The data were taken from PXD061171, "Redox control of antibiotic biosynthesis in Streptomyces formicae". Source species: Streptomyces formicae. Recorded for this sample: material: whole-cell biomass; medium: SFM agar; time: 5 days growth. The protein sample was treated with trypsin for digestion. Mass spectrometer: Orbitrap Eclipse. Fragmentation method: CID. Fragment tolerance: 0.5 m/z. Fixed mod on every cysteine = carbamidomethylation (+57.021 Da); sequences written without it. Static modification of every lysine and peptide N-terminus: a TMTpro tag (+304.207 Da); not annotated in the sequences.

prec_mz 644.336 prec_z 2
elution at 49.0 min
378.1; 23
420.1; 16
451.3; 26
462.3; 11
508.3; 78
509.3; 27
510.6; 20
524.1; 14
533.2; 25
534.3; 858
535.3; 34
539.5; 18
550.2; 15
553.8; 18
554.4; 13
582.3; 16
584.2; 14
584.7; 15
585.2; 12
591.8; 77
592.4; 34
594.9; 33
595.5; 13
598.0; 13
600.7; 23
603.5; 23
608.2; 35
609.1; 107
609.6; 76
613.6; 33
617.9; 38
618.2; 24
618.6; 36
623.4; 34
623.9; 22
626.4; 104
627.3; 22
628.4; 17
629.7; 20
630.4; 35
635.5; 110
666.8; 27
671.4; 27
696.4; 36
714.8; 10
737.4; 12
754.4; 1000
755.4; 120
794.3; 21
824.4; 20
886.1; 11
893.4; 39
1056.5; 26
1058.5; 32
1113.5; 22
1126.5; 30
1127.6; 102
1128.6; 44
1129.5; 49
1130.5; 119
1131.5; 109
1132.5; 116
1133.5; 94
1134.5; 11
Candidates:
#1 GGDPYVYGR, very strong
Modified residues: only the fixed ones
Elemental formula: C52[13C]7H87N13[15N]2O17
Explained intensity: 52%
Bonds covered: 5 of 8
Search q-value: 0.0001
From protein: Siroheme synthase (KY5_1339c, A0A291Q4C4)
Labelled peaks: b3 (534.3) | b3 isotope (535.3) | precursor-H2O++ (635.5) | y6 (754.4) | y6 isotope (755.4) | b5 (794.3) | b6 (893.4) | b7 (1056.5) | b8 (1113.5)